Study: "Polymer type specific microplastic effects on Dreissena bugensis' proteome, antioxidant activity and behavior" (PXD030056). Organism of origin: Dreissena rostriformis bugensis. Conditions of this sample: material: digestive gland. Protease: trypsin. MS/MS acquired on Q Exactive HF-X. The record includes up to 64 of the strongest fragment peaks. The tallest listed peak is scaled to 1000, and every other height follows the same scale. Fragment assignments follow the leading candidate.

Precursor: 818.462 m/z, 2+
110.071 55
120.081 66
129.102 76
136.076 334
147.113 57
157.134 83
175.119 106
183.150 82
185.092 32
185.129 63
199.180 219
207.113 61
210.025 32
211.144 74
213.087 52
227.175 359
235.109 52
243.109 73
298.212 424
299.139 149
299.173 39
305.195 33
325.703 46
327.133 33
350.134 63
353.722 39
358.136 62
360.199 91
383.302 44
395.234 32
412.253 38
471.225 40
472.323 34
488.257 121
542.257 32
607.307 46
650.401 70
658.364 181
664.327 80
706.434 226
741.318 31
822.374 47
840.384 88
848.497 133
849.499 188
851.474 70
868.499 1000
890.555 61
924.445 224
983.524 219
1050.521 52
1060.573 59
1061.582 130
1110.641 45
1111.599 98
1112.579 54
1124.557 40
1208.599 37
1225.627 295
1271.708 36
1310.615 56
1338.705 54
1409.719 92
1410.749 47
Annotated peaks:
175.119 y1 +R
360.199 y3 +GQ
488.257 y4 +Q
658.364 y6 +GI
868.499 y8 +PL
983.524 y9 +D
1225.627 y11 +NQ
1338.705 y12 +I
227.175 b2 +LI
298.212 b3 +A
851.474 y8-NH3
1208.599 y11-NH3
199.180 a2
157.134 int(IA-CO)
183.150 int(PL-CO)
185.092 int(DP-CO)
185.129 int(IA)
211.144 int(PL)
213.087 int(DP)
243.109 int(NQ)
299.173 int(AIN)
358.136 int(NQD)
412.253 int(IAIN)
Possible peptides:
#1 LIAINQDPLGIQGQR [near certain]
Backbone bonds with an ion: 9 of 14 | Order not shown by the fragments: N5-Q6, P8-L9, G10-I11, G13-Q14